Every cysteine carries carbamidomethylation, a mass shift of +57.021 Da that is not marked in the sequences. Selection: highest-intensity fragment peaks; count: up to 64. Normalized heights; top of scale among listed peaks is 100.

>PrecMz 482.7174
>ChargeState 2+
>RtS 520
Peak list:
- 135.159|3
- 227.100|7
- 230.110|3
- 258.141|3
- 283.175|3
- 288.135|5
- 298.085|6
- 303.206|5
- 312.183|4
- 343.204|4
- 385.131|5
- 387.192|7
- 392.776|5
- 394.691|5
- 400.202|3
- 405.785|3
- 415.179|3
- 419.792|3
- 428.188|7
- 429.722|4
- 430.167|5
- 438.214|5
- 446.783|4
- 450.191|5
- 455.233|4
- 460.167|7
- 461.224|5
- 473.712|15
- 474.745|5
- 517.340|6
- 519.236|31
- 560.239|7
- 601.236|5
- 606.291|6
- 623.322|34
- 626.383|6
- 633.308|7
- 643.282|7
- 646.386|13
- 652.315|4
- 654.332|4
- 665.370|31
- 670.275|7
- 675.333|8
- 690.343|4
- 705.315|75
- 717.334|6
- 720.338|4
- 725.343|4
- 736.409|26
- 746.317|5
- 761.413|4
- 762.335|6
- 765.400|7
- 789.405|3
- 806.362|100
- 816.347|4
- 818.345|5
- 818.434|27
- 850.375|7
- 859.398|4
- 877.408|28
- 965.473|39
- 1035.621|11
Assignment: SATWDQEK
Confidence: 99%
Mods: none | Chemical formula: C41H61N11O16 | Precursor mass error: -9.9 ppm | Explained intensity: 39% | Cleavages seen: 4 of 7 | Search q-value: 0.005 | From protein: Uncharacterized protein (PDIGIT_LOCUS7175, A0A9W4UFV2) | Position in protein: 489-496 | Peptide ends: one end was not made by the enzyme | Order not fixed by the main ion series: D5-K8
Labelled peaks: y2-H2O 258.141; b4-H2O 428.188; internal WDQ 430.167; precursor-H2O++ 473.712; y4 519.236; y5 705.315; y6 806.362; y7-H2O 859.398; y7 877.408

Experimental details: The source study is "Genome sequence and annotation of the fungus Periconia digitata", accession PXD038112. This sample is of Periconia digitata origin. For digestion, trypsin was used. Acquisition was done on timsTOF Pro.